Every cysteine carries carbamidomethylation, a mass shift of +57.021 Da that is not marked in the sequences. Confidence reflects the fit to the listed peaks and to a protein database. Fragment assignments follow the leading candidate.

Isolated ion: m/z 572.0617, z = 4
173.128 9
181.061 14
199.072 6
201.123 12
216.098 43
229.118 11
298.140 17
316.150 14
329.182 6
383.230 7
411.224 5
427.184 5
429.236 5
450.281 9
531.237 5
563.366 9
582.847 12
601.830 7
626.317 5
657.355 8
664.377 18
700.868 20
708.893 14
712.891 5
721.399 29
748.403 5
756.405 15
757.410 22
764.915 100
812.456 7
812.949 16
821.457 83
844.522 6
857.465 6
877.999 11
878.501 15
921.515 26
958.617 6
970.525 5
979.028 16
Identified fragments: 450.281 y(3); 563.366 y(4); 582.847 y(10)²⁺; 664.377 y(11)²⁺; 721.399 y(12)²⁺; 764.915 y(13)²⁺; 821.457 y(14)²⁺; 877.999 y(15)²⁺; 921.515 y(16)²⁺; 979.028 y(17)²⁺; 216.098 b(2); 329.182 b(3); 531.237 b(5); 757.410 b(7); 712.891 y(12)-NH3²⁺; 756.405 y(13)-NH3²⁺; 812.456 y(14)-H2O²⁺; 812.949 y(14)-NH3²⁺; 199.072 b(2)-NH3; 427.184 b(4)-NH3; 626.317 b(6)-H2O; 173.128 int(SI-CO); 201.123 int(SI); 229.118 int(LD); 298.140 int(LDS-H2O); 316.150 int(LDS); 429.236 int(LDSI); 878.501 y(15)²⁺ isotope
First choice: SQLDSILSNYTRSGSLLFRK
Probability: 99%
Bond coverage: 11 of 19
Taxon: Homo sapiens
Observed mass: 2284.218 Da

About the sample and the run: Sample origin: Homo sapiens. Sample conditions: strain: U2OS; treatment: hydroxyurea; time: 24 h; extract: His10-SUMO-2 conjugate purification (denaturing). For digestion, trypsin was used. Which fragmentation method? HCD.